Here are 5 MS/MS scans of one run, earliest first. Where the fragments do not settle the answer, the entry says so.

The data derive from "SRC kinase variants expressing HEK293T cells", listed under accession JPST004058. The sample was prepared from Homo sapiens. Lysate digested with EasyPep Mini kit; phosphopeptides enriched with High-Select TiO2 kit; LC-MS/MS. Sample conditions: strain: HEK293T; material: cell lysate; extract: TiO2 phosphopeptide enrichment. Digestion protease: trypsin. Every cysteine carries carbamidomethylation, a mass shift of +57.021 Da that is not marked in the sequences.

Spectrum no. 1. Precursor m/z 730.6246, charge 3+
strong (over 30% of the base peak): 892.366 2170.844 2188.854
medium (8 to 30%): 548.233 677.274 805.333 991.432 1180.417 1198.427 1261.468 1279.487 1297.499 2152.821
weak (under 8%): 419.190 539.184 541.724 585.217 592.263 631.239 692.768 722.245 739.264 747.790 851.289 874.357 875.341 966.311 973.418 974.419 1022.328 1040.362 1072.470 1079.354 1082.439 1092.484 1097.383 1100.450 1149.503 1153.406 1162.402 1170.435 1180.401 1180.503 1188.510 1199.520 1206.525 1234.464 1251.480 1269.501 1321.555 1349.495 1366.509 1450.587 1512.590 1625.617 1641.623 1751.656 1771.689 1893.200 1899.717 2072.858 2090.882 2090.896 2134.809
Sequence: no reliable match

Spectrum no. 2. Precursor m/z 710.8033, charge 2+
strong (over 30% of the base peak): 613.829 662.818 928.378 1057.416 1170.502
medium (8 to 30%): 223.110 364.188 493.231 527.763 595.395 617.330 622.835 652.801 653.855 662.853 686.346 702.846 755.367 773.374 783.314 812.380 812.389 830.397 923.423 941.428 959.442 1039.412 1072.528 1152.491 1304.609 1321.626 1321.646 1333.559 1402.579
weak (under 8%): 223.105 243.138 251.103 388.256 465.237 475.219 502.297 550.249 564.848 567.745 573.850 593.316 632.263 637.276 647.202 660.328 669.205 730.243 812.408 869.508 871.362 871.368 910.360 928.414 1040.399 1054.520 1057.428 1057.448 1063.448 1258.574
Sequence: SYLEGSS(ph)DNQLK
Match confidence: probable
Not ruled out: SYLEGS(ph)SDNQLK (outside chance)
Localization is not certain.
Modified residues: phosphorylation on S7
Order taken from the database: Q10-K12
Peak labels (best match):
1170.50	y10
928.38	y8
1057.42	y9
959.44	y9-H3PO4
830.40	y8-H3PO4
493.23	b4
1039.41	y9-H2O
364.19	b3
1152.49	y10-H2O
1333.56	y11
1072.53	y10-H3PO4
686.35	y6-H3PO4
773.37	y7-H3PO4
617.33	y5
223.11	a2
1040.40	y9-NH3
465.24	a4
251.10	b2
871.36	y7
1063.45	b10-H3PO4
550.25	b5
910.36	y8-H2O
502.30	y4
475.22	b4-H2O
388.26	y3
637.28	b6

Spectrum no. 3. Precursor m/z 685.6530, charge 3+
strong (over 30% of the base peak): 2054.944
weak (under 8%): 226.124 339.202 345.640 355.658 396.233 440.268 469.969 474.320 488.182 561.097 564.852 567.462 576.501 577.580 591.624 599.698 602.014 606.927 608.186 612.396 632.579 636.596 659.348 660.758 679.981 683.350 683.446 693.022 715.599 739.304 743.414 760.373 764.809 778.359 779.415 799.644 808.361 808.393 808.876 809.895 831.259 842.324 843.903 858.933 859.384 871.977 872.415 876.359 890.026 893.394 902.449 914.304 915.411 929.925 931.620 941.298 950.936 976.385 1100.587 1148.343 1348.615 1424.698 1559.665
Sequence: GPALTPIRDEEWGGHS(ph)PR
Match confidence: probable
Not ruled out: none in contention
Modified residues: phosphorylation on S16
Order taken from the database: G1-P2, P6-E11, G13-R18
Peak labels:
2054.94	precursor
915.41	y15^2+
808.36	y13^2+
950.94	y16^2+
345.64	y6^2+
339.20	b4
809.90	y14-H3PO4^2+
679.98	precursor-NH3^3+
683.35	b12^2+
778.36	y7-H3PO4
876.36	y7

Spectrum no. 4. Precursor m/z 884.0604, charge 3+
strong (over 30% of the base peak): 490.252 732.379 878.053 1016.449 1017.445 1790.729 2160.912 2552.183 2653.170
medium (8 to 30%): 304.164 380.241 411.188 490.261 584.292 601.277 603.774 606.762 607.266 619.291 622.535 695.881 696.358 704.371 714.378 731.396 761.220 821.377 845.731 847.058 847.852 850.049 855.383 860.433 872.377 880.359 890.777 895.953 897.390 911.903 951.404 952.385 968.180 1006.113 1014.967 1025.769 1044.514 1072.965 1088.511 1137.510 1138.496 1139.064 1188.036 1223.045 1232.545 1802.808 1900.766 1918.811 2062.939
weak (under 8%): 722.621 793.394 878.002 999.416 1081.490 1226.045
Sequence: STSTLEIQPSRAS(ph)PTS(ph)DIESVER
Match confidence: uncertain
Not ruled out: STSTLEIQPSRAS(ph)PT(ph)SDIESVER (outside chance); STSTLEIQPS(ph)RASPTS(ph)DIESVER (outside chance); STSTLEIQPS(ph)RASPT(ph)SDIESVER (outside chance)
Localization is not certain.
Peak labels (best match):
1790.73	y15
2160.91	b19
490.25	b5
878.05	precursor-H2O^3+
732.38	b7
1016.45	b18^2+
1900.77	b17-H2O
2062.94	b19-H3PO4
619.29	b6
860.43	b8
1918.81	b17
1137.51	y19^2+
601.28	b6-H2O
490.26	y4
951.40	y16-NH3^2+
1188.04	y20^2+
1223.05	y21-NH3^2+
606.76	y10^2+
607.27	y10^2+ isotope
304.16	y2
1088.51	y19-H3PO4^2+
714.38	b7-H2O
1139.06	y20-H3PO4^2+
1044.51	b10

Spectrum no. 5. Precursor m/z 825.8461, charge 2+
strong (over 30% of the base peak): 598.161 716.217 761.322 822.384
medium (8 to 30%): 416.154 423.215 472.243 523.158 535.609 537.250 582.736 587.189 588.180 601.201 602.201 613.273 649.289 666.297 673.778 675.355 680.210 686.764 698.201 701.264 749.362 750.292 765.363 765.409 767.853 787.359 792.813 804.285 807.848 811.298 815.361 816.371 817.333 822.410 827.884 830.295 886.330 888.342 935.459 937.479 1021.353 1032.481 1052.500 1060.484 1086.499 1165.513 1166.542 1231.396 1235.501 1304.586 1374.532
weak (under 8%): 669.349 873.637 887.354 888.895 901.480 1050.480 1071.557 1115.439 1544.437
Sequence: (ac)-SLY(ph)DDLGVETSDSK
Match confidence: secure
Not ruled out: none in contention
Modified residues: acetylation on the N-terminus and phosphorylation on Y3
Order taken from the database: L2-Y3, T10-K14
Peak labels:
716.22	b5
761.32	y13^2+
822.38	y8
935.46	y9
537.25	y5
765.36	y7
811.30	b6-H2O
817.33	precursor-NH3^2+
698.20	b5-H2O
886.33	b7
1032.48	y10-H2O
1165.51	y11
666.30	y6
601.20	b4
1050.48	y10